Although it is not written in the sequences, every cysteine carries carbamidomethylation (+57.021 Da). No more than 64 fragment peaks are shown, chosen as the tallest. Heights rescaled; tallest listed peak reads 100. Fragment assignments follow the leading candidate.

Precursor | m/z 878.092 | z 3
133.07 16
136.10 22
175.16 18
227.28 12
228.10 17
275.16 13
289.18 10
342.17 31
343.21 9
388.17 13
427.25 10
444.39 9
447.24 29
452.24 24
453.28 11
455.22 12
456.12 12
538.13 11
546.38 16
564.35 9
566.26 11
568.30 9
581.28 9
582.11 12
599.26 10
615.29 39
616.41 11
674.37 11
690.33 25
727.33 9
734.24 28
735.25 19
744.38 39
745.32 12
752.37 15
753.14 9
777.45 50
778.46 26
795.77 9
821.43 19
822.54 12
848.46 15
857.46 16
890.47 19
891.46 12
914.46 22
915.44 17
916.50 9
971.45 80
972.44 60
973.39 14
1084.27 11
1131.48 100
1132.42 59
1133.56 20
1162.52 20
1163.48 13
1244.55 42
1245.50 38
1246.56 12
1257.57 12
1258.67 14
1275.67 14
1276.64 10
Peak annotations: 1131.48 = y9 | 971.45 = y8 | 972.44 = y8 isotope | 1132.42 = y9 isotope | 1244.55 = y10 | 615.29 = y4 | 744.38 = y5 | 1245.50 = y10 isotope | 447.24 = b4-18 | 452.24 = y3 | 914.46 = y7 | 136.10 = Y immonium | 1162.52 = b10 | 821.43 = b7 | 890.47 = a8 | 175.16 = y1 | 546.38 = b5-18 | 857.46 = y6 | 1275.67 = b11 | 1163.48 = b10 isotope | 1257.57 = b11-18 | 745.32 = y5 isotope | 822.54 = b7 isotope | 566.26 = y9^2 | 616.41 = y4 isotope | 674.37 = b6-18 | 1276.64 = b11 isotope | 289.18 = y2 | 564.35 = b5
ID: LSYTVQEPEDLLLCGGLEYYNR
Certainty: 99%
Not ruled out: none close
Bond coverage: 14 of 21
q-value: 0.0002
Measured neutral mass: 2631.254 Da
Order taken from the database: L1-V5, Q6-E7, P8-D10

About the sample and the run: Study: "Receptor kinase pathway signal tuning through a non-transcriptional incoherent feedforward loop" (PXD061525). The sample analysed here came from Arabidopsis thaliana. The study asks how CLE45 peptide signalling through the receptor kinase BAM3 regulates its downstream effector MAKR5 in Arabidopsis vascular development. MAKR5-GFP was immunoprecipitated from wild-type or bam3-2 backgrounds after mock or CLE45 treatment in three experiments (roots, seedlings, VISUAL-assay cotyledons). Interactors and MAKR5 phosphorylation were analysed by LC-MS/MS. The sample: treatment: mock; material: seedlings; time: 2 h treatment; extract: anti-GFP immunoprecipitate, MAKR5 gel band 60-100 kDa. The protein sample was treated with trypsin for digestion. The mass spectrometer used for acquisition was Orbitrap Fusion. Fragments were measured at unit resolution, so match them within 0.5 m/z.